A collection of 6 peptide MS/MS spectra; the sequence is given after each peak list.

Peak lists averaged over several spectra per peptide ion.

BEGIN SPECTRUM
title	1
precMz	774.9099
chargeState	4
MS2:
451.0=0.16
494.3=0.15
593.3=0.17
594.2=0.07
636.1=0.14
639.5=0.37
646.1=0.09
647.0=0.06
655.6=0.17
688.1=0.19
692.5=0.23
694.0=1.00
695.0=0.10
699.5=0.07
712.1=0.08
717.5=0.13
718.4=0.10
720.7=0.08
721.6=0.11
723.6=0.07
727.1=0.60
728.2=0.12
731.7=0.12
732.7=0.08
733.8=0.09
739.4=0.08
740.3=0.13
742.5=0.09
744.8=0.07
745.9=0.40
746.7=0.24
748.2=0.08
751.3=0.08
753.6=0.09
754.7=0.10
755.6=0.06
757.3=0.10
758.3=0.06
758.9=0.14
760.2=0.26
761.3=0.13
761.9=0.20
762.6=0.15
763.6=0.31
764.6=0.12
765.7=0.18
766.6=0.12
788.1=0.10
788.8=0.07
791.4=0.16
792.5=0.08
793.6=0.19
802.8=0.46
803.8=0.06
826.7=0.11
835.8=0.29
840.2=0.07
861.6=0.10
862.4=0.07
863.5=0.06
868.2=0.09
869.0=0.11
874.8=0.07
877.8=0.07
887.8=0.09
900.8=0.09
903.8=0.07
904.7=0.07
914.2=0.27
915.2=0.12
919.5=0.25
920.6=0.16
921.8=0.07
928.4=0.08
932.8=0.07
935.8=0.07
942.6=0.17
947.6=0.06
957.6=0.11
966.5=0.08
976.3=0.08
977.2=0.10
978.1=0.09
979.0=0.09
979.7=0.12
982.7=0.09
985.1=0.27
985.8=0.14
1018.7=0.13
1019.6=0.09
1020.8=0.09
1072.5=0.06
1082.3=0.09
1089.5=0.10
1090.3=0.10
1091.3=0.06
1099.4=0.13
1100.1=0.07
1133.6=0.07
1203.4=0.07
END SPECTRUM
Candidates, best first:
  [iTRAQ4plex]-QIELK[iTRAQ4plex]PGFLMEHDHDVGAVVVGFDR | near certain
Calculated mass: 3095.6106 Da | Cleavages seen: 11 of 24 | Order not shown by the fragments: Q1-K5, P6-M10, H12-D13, A18-V19, G22-R25
Ions assigned:
  494.3 y4+
  593.3 y5+
  692.5 y6+
  919.5 y9+
  1018.7 y10+
  1133.6 y11+
  636.1 y12++
  761.9 y14++
  826.7 y15++
  1099.4 y20++
  451.0 b5++
  723.6 b10++
  788.1 b11++
  914.2 b13++
  982.7 b14++
  727.1 b16+++
  745.9 b17+++
  1203.4 b19++
  802.8 b19+++
  594.2 y5+ isotope
  920.6 y9+ isotope
  1019.6 y10+ isotope

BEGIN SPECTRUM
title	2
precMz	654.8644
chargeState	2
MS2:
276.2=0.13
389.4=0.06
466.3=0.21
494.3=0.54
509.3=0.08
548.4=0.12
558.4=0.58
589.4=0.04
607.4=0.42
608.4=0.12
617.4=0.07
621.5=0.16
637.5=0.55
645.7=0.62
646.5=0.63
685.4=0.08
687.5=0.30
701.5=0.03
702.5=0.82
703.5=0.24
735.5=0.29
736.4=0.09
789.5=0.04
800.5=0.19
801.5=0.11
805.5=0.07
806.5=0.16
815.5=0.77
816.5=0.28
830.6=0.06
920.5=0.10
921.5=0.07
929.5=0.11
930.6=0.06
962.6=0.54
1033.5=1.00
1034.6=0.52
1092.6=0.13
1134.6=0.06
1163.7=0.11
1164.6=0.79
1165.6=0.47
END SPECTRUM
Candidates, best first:
  [iTRAQ4plex]-MAFLQANITR | near certain
Calculated mass: 1307.7142 Da | Cleavages seen: 7 of 9 | Order not shown by the fragments: M1-A2, I8-T9
Ions assigned:
  389.4 y3+
  702.5 y6+
  815.5 y7+
  962.6 y8+
  494.3 b3+
  607.4 b4+
  735.5 b5+
  806.5 b6+
  920.5 b7+
  1134.6 b9+
  685.4 y6-NH3+
  589.4 b4-H2O+
  789.5 b6-NH3+
  466.3 a3+
  276.2 y2+ or b1+
  1033.5 y9+ or b8+
  645.7 parent-H2O++
  608.4 b4+ isotope
  703.5 y6+ isotope
  736.4 b5+ isotope
  816.5 y7+ isotope
  921.5 b7+ isotope

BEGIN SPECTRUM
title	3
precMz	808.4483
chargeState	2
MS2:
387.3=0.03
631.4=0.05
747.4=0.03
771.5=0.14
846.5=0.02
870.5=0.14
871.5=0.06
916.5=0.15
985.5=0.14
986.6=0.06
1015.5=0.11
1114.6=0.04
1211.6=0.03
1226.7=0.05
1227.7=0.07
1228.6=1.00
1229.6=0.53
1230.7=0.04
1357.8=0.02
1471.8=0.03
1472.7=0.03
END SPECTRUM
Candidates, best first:
  [iTRAQ4plex]-NVGSVVAVDQDPK[iTRAQ4plex] | near certain
Calculated mass: 1614.8821 Da | Cleavages seen: 8 of 12 | Order not shown by the fragments: V2-S4, Q10-D11, P12-K13
Ions assigned:
  631.4 y4+
  916.5 y7+
  1015.5 y8+
  1114.6 y9+
  1357.8 y12+
  771.5 b7+
  870.5 b8+
  985.5 b9+
  1228.6 b11+
  1211.6 b11-NH3+
  387.3 a3+
  871.5 b8+ isotope
  986.6 b9+ isotope
  1229.6 b11+ isotope

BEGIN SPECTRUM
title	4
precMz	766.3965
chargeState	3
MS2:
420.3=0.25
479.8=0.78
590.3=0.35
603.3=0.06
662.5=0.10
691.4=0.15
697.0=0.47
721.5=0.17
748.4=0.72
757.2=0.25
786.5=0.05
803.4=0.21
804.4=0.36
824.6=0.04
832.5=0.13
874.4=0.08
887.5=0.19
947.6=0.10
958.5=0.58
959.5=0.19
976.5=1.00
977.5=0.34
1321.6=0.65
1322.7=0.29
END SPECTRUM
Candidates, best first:
  [iTRAQ4plex]-AATSDTLTAPYNDLEAVEK[iTRAQ4plex] | very likely
Calculated mass: 2296.1678 Da | Cleavages seen: 7 of 18 | Order not shown by the fragments: A1-T6, P10-N12, L14-V17, E18-K19
Ions assigned:
  420.3 y2+
  832.5 y6+
  947.6 y7+
  1321.6 y10+
  697.0 y11++
  691.4 b6+
  804.4 b7+
  976.5 b9+
  786.5 b7-H2O+
  887.5 b8-H2O+
  958.5 b9-H2O+
  479.8 b9-H2O++
  590.3 y4+ or b5+
  959.5 b9-H2O+ isotope
  977.5 b9+ isotope
  1322.7 y10+ isotope

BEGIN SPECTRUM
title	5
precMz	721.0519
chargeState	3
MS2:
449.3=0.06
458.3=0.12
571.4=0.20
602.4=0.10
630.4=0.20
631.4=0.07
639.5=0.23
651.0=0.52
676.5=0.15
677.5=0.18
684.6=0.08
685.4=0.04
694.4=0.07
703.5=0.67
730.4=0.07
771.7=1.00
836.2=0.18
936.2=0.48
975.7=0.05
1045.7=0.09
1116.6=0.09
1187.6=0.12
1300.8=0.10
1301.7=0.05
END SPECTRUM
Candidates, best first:
  [iTRAQ4plex]-ADVAEVC[Carbamidomethyl]VQALQLEEAK[iTRAQ4plex] | very likely
Calculated mass: 2160.1340 Da | Cleavages seen: 7 of 16 | Order not shown by the fragments: A1-E5, V6-Q9, Q12-L13, E15-A16
Ions assigned:
  1045.7 y8+
  630.4 b5+
  1116.6 b9+
  1187.6 b10+
  1300.8 b11+
  651.0 b11++
  771.7 b13++
  836.2 b14++
  936.2 b16++
  602.4 y4-H2O+ or a5+
  631.4 b5+ isotope
  1301.7 b11+ isotope

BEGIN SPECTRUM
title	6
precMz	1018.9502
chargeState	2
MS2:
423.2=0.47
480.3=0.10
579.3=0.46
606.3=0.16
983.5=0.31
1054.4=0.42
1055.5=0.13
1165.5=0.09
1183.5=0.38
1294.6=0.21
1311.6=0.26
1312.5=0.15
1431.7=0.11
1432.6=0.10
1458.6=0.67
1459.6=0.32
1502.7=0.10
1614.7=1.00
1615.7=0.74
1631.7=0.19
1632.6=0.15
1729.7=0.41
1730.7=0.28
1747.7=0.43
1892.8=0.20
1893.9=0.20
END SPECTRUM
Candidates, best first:
  [iTRAQ4plex]-YN[Deamidated]GVFQEC[Carbamidomethyl]C[Carbamidomethyl]QAEDK[iTRAQ4plex] | near certain
Calculated mass: 2035.8859 Da | Cleavages seen: 10 of 13 | Order not shown by the fragments: C8-Q10, D13-K14
Ions assigned:
  606.3 y4+
  1054.4 y7+
  1183.5 y8+
  1311.6 y9+
  1458.6 y10+
  1614.7 y12+
  1729.7 y13+
  423.2 b2+
  480.3 b3+
  579.3 b4+
  983.5 b7+
  1431.7 b10+
  1502.7 b11+
  1631.7 b12+
  1165.5 y8-H2O+
  1294.6 y9-NH3+
  1055.5 y7+ isotope
  1312.5 y9+ isotope
  1432.6 b10+ isotope
  1459.6 y10+ isotope
  1615.7 y12+ isotope
  1632.6 b12+ isotope
  1730.7 y13+ isotope

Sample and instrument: In terms of species, the sample is from Arabidopsis thaliana. MS2 fragmentation method: CID. MS2 resolution: low (0.5 m/z tolerance).